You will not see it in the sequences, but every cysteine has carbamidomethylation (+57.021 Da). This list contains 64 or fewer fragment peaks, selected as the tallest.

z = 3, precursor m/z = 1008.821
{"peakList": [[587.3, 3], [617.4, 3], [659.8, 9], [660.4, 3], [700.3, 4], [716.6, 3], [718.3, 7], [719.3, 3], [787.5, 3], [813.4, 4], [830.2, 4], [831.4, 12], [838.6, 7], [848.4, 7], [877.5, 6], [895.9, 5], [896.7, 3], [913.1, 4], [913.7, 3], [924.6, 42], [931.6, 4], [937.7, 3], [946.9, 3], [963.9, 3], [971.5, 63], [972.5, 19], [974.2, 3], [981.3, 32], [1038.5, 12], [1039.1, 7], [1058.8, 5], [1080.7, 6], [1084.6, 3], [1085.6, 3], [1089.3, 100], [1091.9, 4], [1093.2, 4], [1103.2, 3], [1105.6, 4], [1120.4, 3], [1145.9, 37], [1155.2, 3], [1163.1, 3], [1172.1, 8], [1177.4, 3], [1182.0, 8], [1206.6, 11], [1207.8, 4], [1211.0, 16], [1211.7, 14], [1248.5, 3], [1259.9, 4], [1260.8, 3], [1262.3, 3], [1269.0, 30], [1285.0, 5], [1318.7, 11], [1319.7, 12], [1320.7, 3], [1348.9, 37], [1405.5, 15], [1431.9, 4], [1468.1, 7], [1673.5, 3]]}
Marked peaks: y20++ at 1089.3, y9 at 971.5, y17++ at 924.6, y24++ at 1348.9, y21++ at 1145.9, y18++ at 981.3, y23++ at 1269.0, y9 isotope at 972.5, y22++ at 1211.0, y25++ at 1405.5, y19++ at 1038.5, b7-NH3 at 831.4, y12 isotope at 1319.7, a11 at 1206.6, y12 at 1318.7, y12++ at 659.8, b6-NH3 at 718.3, y15++ at 838.6, b7 at 848.4, y16++ at 895.9, y13 at 1431.9, y5 at 617.4, y7 at 787.5, y10 at 1084.6, y13++ at 716.6, b6-NH3 isotope at 719.3, b5-NH3 at 587.3
Hits:
- TNLCDMITDLGDDELPHIPSGIINQSR 99%
Mods: only the fixed ones
Matched intensity: 76%
Cleavages seen: 17 of 26
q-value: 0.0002
Measured neutral mass: 3023.441 Da

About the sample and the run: Organisms in this study: Mus musculus and Rattus norvegicus. Experimental condition: material: brain membrane fraction; treatment: affinity purification with anti-GBRG2; method: Orbitrap Elite, CID top10. Enzyme: trypsin. The fragment scans are low resolution (about ±0.5 m/z).